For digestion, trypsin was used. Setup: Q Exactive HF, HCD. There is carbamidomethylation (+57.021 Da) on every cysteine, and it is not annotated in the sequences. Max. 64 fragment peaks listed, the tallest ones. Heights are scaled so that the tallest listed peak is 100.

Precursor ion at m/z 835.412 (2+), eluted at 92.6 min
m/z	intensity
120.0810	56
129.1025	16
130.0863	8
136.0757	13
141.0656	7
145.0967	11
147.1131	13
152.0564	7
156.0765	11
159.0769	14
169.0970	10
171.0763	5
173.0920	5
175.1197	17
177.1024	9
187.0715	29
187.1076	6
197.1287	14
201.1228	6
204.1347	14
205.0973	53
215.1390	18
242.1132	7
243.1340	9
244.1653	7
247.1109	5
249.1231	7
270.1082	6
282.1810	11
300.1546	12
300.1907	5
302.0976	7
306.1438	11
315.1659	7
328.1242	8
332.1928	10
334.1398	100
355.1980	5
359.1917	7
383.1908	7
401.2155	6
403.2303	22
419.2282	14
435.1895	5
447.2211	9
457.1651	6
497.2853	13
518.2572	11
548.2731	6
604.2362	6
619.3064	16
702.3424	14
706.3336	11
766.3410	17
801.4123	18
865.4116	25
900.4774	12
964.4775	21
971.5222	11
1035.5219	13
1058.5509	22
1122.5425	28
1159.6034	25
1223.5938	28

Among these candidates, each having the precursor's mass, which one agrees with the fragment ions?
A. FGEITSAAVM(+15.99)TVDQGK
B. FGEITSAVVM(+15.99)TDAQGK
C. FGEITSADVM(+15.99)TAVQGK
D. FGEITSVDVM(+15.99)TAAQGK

The answer is FGEITSAVVM(+15.99)TDAQGK, option B. b and y ions that find a matching peak: 13 for A, 16 for B, 13 for C and 12 for D.

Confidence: almost certain
Ion assignments:
  120.0810 imm. F
  129.1025 y1-H2O
  130.0863 y1-NH3
  141.0656 int(SA-H2O)
  147.1131 y1
  159.0769 int(SA)
  177.1024 a2
  187.0715 int(GE)
  187.1076 y2-NH3
  197.1287 int(IT-H2O)
  204.1347 y2
  205.0973 b2
  215.1390 int(IT)
  243.1340 int(EI)
  247.1109 int(VM(+15.99))
  300.1546 int(GEI)
  306.1438 a3
  315.1659 y3-NH3
  332.1928 y3
  334.1398 b3
  359.1917 int(TSAV)
  403.2303 y4
  419.2282 a4
  447.2211 b4
  518.2572 y5
  548.2731 b5
  619.3064 y6
  702.3424 y7-CH4SO
  766.3410 y7
  801.4123 y8-CH4SO
  865.4116 y8
  900.4774 y9-CH4SO
  964.4775 y9
  971.5222 y10-CH4SO
  1035.5219 y10
  1058.5509 y11-CH4SO
  1122.5425 y11
  1159.6034 y12-CH4SO
  1223.5938 y12